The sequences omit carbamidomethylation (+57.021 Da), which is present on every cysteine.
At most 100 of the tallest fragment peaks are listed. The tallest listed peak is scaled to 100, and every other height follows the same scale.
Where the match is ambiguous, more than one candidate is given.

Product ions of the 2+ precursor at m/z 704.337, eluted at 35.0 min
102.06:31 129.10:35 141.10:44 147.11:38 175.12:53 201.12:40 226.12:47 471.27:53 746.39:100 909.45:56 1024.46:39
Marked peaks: 175.12 is y1 +R | 471.27 is y5 | 746.39 is y8 +GFA | 909.45 is y9 +Y | 1024.46 is y10 +D | 226.12 is b3 +APG | 141.10 is a2
Putative IDs:
- APGSADYGFAPAAGR	high, 90%
Modifications: none | Calculated monoisotopic mass: 1406.6579 Da | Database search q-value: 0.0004 | Protein: Uncharacterized protein C6orf132 (C6orf132, Q5T0Z8) | Observed mass: 1406.659 Da | Order not shown by the fragments: A1-G3, S4-A5, G8-A10, P11-G14

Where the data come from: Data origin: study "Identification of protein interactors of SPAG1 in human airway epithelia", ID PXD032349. Sample organism: Homo sapiens. The digest was prepared with trypsin. The measurements used Q Exactive HF as the mass spectrometer and HCD for fragmentation.